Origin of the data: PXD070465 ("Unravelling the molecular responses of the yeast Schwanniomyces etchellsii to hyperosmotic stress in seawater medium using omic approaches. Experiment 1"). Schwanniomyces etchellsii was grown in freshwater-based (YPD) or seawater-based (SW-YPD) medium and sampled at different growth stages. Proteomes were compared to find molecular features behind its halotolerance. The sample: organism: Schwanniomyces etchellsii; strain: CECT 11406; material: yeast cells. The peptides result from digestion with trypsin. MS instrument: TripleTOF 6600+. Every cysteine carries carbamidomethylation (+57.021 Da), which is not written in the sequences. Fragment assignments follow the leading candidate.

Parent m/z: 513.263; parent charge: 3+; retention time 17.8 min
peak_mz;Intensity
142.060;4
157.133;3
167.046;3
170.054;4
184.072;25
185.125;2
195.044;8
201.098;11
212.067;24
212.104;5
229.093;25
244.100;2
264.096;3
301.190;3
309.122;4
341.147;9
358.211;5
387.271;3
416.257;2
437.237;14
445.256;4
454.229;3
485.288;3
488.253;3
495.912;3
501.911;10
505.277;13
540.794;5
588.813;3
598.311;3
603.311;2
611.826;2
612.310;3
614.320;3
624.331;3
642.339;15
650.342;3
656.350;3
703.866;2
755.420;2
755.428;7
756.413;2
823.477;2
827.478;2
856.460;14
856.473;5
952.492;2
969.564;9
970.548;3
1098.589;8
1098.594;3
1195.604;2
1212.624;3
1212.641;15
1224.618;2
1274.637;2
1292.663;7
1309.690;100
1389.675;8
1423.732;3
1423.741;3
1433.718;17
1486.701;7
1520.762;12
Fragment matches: 201.098 a2, 212.067 b2-NH3, 212.104 NP internal, 229.093 b2, 301.190 y3, 309.122 b3-NH3, 341.147 PNE internal, 358.211 y4, 437.237 y12+++, 454.229 PNEL internal, 485.288 y9++, 488.253 y5-NH3, 505.277 y5, 540.794 y10-H2O++, 598.311 y11-NH3++, 642.339 y6, 703.866 y13-NH3++, 755.420 y7, 856.473 y8, 969.564 y9, 1098.594 y10, 1195.604 y11-NH3, 1212.641 y11, 1292.663 y12-NH3, 1309.690 y12, 1423.732 y13
Ranking: {"NNPNELTIHFGGPK": "very high, 99%"}
Modified residues: none
Bond coverage: 11 of 13
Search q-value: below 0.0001